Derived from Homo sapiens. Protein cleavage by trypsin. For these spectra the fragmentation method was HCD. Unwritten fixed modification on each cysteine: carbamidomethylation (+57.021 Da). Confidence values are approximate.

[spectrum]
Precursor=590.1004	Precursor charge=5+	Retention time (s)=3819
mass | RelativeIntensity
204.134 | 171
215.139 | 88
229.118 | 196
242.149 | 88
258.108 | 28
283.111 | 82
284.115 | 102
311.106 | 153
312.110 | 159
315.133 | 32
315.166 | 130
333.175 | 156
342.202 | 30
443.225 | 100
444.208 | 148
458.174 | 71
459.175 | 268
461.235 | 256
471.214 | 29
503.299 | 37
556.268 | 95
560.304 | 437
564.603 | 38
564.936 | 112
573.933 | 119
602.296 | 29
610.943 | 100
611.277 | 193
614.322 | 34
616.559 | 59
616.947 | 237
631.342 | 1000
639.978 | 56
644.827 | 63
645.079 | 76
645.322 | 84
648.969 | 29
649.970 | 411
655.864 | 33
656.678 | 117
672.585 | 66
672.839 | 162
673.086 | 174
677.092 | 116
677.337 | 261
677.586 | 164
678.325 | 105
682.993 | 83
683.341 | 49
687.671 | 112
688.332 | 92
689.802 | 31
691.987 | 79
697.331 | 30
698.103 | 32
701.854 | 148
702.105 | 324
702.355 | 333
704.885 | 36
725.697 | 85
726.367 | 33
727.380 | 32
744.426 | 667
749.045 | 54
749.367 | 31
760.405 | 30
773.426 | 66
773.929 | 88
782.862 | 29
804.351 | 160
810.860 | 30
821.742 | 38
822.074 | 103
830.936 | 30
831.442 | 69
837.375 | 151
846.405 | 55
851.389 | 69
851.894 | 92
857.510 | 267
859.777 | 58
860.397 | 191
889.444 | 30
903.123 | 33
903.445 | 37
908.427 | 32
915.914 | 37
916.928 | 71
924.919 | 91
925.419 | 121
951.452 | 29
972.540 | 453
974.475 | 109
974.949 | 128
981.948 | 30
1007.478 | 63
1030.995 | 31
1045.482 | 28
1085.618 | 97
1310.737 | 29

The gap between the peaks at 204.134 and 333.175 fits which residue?
The two peaks differ by 129.041; this matches glutamate (E), residue mass 129.043.

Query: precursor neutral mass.
(m/z − 1.00728) × 5 = 2945.466 Da.

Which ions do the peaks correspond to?
y2 +GK (204.134), y3 +E (333.175), y4 +Q (461.235), y5 +V (560.304), y6 +A (631.342), y7 +L (744.426), y8 +I (857.510), y9 +D (972.540), y10 +L (1085.618), y13^2 +VSH (704.885), y14^2 +H (773.426), y15^2 +D (830.936), y18^3 +LGH (656.678), y22^3 (821.742), b2 +[+43.0058]-VV (242.149), b18^2 (1045.482), b18^3 (697.331), y3-H2O (315.166), y4-H2O (443.225), y4-NH3 (444.208), y6-NH3 (614.322), b7-H2O (846.405), b14-NH3^2 (810.860), QEG internal (315.133), VEI internal (342.202), y14^2 13C (773.929), y22^3 13C (822.074)

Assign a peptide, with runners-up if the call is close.
[+43.0058]-VVEINHEDLGHDHVSHLDILAVQEGK
Est. probability: 99%

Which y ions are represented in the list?
y2, y3, y4, y5, y6, y7, y8, y9, y10, y13, y14, y15, y18 and y22.